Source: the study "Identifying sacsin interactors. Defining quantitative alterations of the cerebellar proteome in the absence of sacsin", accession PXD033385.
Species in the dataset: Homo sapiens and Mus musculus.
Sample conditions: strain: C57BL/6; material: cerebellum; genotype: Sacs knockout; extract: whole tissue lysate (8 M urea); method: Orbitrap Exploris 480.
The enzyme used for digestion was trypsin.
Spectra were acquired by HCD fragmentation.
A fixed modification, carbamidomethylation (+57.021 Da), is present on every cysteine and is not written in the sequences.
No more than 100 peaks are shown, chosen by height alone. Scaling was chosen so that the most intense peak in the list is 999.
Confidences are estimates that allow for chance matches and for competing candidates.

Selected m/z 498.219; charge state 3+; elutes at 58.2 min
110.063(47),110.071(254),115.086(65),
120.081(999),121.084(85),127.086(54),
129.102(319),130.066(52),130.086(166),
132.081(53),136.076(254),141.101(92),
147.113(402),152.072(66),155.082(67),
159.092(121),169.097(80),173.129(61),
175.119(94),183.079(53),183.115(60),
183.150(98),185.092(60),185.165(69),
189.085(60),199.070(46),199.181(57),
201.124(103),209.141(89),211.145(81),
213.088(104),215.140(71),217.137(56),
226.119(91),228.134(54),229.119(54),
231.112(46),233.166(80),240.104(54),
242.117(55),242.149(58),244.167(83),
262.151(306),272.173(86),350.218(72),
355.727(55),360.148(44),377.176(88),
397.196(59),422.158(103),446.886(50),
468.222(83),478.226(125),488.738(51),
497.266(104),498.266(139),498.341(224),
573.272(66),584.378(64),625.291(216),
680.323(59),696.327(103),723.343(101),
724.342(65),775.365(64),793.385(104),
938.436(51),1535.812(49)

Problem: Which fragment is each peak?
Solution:
120.081,immonium F
121.084,immonium F 13C
136.076,immonium Y
175.119,y1
262.151,y2
360.148,y3-NH3
377.176,y3
397.196,y7++
422.158,b3
478.226,y4
625.291,y5
696.327,y6
775.365,y7-H2O
793.385,y7

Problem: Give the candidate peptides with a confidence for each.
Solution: YEEMFPAFTDSR [confident]

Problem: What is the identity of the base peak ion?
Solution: What appears at m/z 120.081 is immonium F, namely the immonium ion of phenylalanine.

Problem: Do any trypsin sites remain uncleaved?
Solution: There are none.

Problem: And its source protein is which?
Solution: Beta-soluble NSF attachment protein (NAPB, Q9H115, Homo sapiens), residues 228 to 239.

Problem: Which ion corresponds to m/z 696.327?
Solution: The peak at m/z 696.327 belongs to y6, i.e. the last 6 residues (AFTDSR), charge 1+.